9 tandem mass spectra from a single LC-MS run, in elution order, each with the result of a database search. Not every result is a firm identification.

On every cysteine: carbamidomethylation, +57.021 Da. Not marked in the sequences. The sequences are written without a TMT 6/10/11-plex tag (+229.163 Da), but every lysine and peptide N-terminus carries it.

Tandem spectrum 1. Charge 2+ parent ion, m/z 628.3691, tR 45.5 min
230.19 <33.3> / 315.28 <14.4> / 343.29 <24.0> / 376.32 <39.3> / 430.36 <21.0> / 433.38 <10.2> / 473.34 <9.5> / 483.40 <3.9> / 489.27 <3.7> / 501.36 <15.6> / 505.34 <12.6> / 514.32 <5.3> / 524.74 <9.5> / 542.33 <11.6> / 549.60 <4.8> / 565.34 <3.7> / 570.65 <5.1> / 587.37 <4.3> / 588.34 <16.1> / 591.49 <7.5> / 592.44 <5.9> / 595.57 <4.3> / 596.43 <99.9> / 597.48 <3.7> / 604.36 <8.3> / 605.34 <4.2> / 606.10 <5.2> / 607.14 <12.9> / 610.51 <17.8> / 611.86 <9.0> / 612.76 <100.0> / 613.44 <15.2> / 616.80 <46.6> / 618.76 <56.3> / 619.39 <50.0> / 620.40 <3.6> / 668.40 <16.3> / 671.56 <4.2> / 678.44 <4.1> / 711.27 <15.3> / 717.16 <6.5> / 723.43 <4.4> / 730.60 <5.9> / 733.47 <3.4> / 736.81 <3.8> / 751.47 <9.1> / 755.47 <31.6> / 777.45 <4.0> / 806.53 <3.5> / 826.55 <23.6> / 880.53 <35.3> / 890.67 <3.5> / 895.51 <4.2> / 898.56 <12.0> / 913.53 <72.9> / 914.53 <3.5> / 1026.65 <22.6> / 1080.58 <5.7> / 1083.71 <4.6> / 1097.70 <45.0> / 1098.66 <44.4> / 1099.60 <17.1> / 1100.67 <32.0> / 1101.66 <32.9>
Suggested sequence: LSASYEK
Certainty: very high
PTMs: only the fixed ones | Cleavages seen: 6 of 6
Peaks accounted for:
a1+: 315.28
b1+: 343.29
y1+: 376.32
b2+: 430.36
a3+: 473.34
b3-H2O+: 483.40
b3+: 501.36
y2+: 505.34
b4+: 588.34
precursor-H2O++: 619.39
y3+: 668.40
a5+: 723.43
b5-H2O+: 733.47
b5+: 751.47
y4+: 755.47
y5+: 826.55
b6+: 880.53
y6-H2O+: 895.51
y6+: 913.53
y6+ isotope: 914.53

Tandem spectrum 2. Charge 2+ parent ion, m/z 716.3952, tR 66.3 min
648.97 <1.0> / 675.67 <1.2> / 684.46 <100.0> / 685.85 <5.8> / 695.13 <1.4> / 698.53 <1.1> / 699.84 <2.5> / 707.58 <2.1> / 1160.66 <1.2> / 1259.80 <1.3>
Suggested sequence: GEM(ox)NVTLGIPR
Certainty: low
Peaks accounted for:
precursor-H2O++: 707.58
b9+: 1160.66

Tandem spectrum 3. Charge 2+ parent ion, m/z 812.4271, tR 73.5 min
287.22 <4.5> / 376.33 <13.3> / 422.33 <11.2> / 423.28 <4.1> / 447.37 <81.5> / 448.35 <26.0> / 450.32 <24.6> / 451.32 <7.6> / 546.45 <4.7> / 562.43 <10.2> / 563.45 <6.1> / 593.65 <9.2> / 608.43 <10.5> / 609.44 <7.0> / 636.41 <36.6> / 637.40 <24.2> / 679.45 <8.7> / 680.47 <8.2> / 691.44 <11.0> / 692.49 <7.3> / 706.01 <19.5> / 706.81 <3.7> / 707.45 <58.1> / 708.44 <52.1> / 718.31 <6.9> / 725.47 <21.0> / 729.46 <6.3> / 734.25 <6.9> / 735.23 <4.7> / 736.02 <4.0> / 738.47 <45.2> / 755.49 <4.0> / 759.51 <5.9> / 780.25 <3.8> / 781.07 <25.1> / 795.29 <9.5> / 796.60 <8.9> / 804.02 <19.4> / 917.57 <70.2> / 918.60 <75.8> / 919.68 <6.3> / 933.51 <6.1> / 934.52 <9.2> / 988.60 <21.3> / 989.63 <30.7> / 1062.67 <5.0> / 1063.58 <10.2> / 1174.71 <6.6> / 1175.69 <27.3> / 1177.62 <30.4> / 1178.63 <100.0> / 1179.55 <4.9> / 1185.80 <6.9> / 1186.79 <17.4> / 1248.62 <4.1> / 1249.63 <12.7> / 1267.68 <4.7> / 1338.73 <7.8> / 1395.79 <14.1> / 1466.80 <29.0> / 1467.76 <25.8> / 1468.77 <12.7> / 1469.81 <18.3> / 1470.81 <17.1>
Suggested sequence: GYWAPEEDAK
Certainty: very high
PTMs: only the fixed ones | Cleavages seen: 8 of 9
Peaks accounted for:
b1+: 287.22
y1+: 376.33
a2+: 422.33
y2+: 447.37
y2+ isotope: 448.35
b2+: 450.32
b2+ isotope: 451.32
y3+: 562.43
a3+: 608.43
b3+: 636.41
a4+: 679.45
y4+: 691.44
b4+: 707.45
y6+: 917.57
b6+: 933.51
y7+: 988.60
b7+: 1062.67
y8+: 1174.71
b8+: 1177.62
b9+: 1248.62

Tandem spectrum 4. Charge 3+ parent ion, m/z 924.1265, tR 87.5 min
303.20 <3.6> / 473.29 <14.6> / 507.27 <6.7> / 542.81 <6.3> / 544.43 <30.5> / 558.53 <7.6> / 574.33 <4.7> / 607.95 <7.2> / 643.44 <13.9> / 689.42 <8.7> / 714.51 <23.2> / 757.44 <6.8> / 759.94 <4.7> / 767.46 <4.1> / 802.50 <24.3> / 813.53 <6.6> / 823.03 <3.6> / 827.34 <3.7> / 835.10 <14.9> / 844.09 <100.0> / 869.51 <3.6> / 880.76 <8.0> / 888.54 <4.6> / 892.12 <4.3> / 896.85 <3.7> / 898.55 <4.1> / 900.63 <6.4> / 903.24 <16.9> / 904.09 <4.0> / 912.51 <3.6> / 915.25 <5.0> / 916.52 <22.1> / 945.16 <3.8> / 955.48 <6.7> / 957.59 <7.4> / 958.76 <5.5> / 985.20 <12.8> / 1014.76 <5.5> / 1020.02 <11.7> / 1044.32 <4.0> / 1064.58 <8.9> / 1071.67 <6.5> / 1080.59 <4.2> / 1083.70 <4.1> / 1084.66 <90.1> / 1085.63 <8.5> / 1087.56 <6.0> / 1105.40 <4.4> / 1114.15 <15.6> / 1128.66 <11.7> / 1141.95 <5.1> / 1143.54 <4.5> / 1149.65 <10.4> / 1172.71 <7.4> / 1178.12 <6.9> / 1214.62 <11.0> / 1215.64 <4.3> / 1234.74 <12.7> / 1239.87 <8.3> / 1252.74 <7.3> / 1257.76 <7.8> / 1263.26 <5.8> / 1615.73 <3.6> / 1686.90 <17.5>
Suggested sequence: SAADDINPAPANM(ox)EGGGGSVAVAGLGAR
Certainty: very high
PTMs: oxidation on M13 | Cleavages seen: 20 of 27
Peaks accounted for:
y3+: 303.20
y5+: 473.29
y6+: 544.43
b4+: 574.33
y7+: 643.44
b5+: 689.42
y8+: 714.51
y17++: 759.94
b6+: 802.50
y9+: 813.53
y19-H2O++: 835.10
y19++: 844.09
a7+: 888.54
y10+: 900.63
b7+: 916.52
y11+: 957.59
y11+ isotope: 958.76
y22++: 985.20
y12+: 1014.76
b20-H2O++: 1020.02
b21++: 1064.58
y13+: 1071.67
b9+: 1084.66
b9+ isotope: 1085.63
b22++: 1114.15
y14+: 1128.66
b23++: 1149.65
b24++: 1178.12
b11-H2O+ or b25++: 1234.74
b11+: 1252.74
y15+: 1257.76
b26++: 1263.26
y19+: 1686.90

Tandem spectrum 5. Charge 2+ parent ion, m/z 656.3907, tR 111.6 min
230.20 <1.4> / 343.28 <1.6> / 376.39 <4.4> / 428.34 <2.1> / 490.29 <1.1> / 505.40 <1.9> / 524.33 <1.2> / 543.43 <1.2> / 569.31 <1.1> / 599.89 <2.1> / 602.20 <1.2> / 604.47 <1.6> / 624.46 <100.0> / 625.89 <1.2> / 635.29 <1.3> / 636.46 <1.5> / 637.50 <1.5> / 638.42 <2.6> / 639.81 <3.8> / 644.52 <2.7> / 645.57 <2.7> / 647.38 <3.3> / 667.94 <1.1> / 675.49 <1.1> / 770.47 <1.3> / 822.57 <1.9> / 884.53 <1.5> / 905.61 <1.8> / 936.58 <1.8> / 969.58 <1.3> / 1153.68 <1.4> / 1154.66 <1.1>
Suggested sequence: LM(ox)FAVEK
Certainty: high
PTMs: oxidation on M2 | Cleavages seen: 3 of 6
Peaks accounted for:
y1+: 376.39
y2+: 505.40
y3+: 604.47
precursor-H2O++: 647.38
b6+: 936.58

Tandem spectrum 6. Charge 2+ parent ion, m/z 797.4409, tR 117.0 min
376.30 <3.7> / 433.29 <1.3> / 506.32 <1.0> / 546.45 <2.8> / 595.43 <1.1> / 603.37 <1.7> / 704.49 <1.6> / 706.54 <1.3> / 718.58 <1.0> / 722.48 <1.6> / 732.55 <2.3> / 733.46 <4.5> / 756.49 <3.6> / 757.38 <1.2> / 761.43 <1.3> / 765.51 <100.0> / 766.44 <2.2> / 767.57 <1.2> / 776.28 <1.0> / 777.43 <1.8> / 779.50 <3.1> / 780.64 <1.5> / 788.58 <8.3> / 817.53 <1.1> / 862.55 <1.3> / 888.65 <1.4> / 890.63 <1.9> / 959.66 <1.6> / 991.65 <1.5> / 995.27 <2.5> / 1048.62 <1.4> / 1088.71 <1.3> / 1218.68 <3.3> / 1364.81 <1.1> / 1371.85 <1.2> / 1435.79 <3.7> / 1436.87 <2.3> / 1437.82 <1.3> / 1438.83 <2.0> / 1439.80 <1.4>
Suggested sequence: EM(ox)ENLWGIK
Certainty: high
PTMs: oxidation on M2 | Cleavages seen: 3 of 8
Peaks accounted for:
y1+: 376.30
y3+: 546.45
y4+: 732.55
precursor-H2O++: 788.58

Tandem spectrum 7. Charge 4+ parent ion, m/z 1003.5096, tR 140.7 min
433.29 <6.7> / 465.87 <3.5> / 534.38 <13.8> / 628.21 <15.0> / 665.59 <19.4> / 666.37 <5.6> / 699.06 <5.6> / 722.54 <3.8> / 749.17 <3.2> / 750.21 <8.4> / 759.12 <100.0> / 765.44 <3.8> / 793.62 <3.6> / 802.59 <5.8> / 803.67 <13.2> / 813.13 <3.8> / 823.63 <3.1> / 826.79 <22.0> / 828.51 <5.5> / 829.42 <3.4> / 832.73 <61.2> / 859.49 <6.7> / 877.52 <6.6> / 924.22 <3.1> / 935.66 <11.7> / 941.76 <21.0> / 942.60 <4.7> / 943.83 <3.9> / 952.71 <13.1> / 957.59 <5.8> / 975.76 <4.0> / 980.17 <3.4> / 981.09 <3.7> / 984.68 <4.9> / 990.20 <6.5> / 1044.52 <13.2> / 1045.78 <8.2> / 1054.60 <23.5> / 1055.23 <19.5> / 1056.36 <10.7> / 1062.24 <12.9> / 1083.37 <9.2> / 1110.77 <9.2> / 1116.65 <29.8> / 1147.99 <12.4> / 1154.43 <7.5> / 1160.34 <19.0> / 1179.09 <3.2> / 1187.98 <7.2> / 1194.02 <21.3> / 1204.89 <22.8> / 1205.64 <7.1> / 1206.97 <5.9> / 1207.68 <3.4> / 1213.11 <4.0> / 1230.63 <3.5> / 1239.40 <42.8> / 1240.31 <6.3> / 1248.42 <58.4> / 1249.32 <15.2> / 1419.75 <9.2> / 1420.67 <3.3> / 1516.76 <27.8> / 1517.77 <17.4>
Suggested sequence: KDIDHETVVEEQIIGENSPPDYSEYMTGK
Certainty: very high
PTMs: only the fixed ones | Cleavages seen: 18 of 28
Peaks accounted for:
y2+: 433.29
b4++: 465.87
y3+: 534.38
y4+: 665.59
b8++: 699.06
y11++: 759.12
y12++: 802.59
b17+++: 803.67
b10++: 813.13
y5+: 828.51
y5+ isotope: 829.42
b18+++: 832.73
b11++: 877.52
y14++: 924.22
b21+++: 935.66
b12++: 941.76
y15++: 952.71
y6+: 957.59
y7+: 1044.52
b14-H2O++: 1045.78
b14++: 1054.60
b24+++: 1062.24
b15++: 1083.37
b16++: 1147.99
y19++ or b27+++: 1194.02
b17++: 1204.89
y8+: 1207.68
b18-H2O++: 1239.40
b18++: 1248.42
y10+: 1419.75
y10+ isotope: 1420.67
y11+: 1516.76
y11+ isotope: 1517.77

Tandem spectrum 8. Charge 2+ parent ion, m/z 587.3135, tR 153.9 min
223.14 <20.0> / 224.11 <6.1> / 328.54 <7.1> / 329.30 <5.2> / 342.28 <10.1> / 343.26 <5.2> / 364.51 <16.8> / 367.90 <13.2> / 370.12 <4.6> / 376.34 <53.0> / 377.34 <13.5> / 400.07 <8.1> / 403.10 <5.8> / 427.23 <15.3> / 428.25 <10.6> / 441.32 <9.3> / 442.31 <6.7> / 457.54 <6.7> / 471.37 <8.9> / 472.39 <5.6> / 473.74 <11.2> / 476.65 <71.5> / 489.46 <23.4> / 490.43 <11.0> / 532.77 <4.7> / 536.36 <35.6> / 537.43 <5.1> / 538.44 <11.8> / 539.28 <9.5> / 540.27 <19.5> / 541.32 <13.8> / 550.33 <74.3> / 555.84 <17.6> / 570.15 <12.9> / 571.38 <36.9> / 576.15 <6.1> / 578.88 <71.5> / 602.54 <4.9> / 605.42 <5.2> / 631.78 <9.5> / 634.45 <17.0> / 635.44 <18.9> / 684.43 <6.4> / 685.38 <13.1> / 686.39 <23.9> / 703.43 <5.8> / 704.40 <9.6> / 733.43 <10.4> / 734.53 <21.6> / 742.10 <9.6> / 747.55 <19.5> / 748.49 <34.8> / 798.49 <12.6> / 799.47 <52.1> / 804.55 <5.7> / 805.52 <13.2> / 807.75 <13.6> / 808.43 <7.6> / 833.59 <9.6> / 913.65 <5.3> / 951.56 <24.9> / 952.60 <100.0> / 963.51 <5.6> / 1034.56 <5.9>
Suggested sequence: QLYLGM(ox)FG
Certainty: high
PTMs: oxidation on M6 | Cleavages seen: 5 of 7
Peaks accounted for:
y2+: 223.14
y3+: 370.12
y4+: 427.23
b2+: 471.37
y5+: 540.27
b3+: 634.45
y6-H2O+: 685.38
y6+: 703.43
b4+: 747.55
b5+: 804.55
b6+: 951.56

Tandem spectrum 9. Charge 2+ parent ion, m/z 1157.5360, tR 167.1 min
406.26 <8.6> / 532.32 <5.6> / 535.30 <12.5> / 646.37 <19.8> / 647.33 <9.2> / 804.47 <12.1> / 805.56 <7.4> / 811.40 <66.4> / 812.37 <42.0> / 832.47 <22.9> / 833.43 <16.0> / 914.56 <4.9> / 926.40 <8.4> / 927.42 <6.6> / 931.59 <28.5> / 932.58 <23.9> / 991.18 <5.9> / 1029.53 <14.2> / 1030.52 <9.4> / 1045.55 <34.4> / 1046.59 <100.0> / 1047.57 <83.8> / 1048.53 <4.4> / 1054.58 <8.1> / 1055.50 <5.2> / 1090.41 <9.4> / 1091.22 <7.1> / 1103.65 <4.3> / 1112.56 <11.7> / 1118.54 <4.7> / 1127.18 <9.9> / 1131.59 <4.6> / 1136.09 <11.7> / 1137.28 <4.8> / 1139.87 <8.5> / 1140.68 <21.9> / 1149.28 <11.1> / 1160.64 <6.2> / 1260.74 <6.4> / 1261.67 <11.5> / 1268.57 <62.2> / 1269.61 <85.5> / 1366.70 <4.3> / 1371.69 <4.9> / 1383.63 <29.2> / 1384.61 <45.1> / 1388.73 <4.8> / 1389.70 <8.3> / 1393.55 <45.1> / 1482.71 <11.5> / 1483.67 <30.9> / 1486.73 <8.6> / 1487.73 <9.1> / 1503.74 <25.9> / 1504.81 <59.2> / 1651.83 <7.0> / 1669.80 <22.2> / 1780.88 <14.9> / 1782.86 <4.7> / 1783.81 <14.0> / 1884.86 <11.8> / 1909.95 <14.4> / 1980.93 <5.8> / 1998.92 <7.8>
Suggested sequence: SNTNWVDITQDFEEACR
Certainty: very high
PTMs: only the fixed ones | Cleavages seen: 10 of 16
Peaks accounted for:
y3+: 406.26
b3+: 532.32
y4+: 535.30
b4+: 646.37
a5+: 804.47
y6+: 811.40
y6+ isotope: 812.37
b5+: 832.47
b6-NH3+: 914.56
y7+: 926.40
b6+: 931.59
b7-NH3+: 1029.53
b7-NH3+ isotope: 1030.52
b7+: 1046.59
b7+ isotope: 1047.57
y8+: 1054.58
y8+ isotope: 1055.50
a8+: 1131.59
b9+: 1260.74
y10+: 1268.57
y11-NH3+: 1366.70
b10-NH3+: 1371.69
y11+: 1383.63
b10+: 1388.73
y12+: 1482.71
b11-NH3+: 1486.73
b11-NH3+ isotope: 1487.73
b11+: 1503.74
y13-NH3+: 1651.83
y14+: 1782.86
y16-NH3+: 1980.93

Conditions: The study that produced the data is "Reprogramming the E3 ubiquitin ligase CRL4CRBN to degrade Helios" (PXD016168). Source organism: Homo sapiens. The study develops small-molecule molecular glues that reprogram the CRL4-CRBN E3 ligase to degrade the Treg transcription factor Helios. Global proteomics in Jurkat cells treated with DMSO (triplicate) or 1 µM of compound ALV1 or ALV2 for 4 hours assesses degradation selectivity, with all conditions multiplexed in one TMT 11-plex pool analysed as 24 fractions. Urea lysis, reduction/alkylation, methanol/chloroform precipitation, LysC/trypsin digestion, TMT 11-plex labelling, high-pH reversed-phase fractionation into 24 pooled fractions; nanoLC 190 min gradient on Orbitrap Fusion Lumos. Conditions of this sample: run type: fraction series; strain: Jurkat; material: cells; health: T-cell acute lymphoblastic leukemia cell line; time: 4 hours; tmt channels: vehicle (DMSO) x3, ALV1 1 µM, ALV2 1 µM; fraction: 15. Peptides were generated by digestion with trypsin. Recorded with CID fragmentation (instrument: Orbitrap Fusion Lumos). MS2 resolution: low (0.5 m/z tolerance).